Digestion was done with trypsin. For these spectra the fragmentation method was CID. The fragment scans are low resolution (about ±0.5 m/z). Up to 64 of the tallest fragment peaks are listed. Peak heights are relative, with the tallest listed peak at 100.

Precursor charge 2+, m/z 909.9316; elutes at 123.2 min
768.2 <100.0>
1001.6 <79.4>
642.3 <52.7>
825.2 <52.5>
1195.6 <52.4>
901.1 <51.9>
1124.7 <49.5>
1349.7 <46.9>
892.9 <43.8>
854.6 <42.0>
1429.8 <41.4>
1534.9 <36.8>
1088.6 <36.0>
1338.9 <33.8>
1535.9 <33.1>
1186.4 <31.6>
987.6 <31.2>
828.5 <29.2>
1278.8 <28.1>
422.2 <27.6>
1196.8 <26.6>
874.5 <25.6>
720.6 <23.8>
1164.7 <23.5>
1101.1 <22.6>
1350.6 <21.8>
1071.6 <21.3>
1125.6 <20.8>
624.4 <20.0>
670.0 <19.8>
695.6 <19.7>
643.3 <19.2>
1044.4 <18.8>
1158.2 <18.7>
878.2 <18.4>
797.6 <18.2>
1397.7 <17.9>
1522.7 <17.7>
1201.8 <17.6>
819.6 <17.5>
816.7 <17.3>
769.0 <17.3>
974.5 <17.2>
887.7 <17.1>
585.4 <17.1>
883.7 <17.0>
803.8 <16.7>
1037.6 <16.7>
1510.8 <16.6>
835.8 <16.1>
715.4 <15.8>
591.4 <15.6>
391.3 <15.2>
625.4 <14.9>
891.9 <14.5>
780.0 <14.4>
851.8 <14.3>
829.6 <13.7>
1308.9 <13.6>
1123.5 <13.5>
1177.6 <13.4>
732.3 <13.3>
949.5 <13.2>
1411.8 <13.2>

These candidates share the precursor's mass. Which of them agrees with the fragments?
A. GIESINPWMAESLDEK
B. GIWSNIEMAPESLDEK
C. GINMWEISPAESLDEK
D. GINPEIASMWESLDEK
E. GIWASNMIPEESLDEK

Chosen: D (GINPEIASMWESLDEK).

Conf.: 0.99
Identified fragments: {"391.3": "y3", "591.4": "y5", "624.4": "b6", "695.6": "b7", "720.6": "y6", "768.2": "y13 2+", "825.2": "y14 2+", "901.1": "parent-H2O 2+", "1037.6": "y8", "1124.7": "y9", "1125.6": "y9 iso1", "1177.6": "y10-H2O", "1195.6": "y10", "1196.8": "y10 iso1", "1308.9": "y11", "1411.8": "b13-NH3", "1534.9": "y13", "1535.9": "y13 iso1"}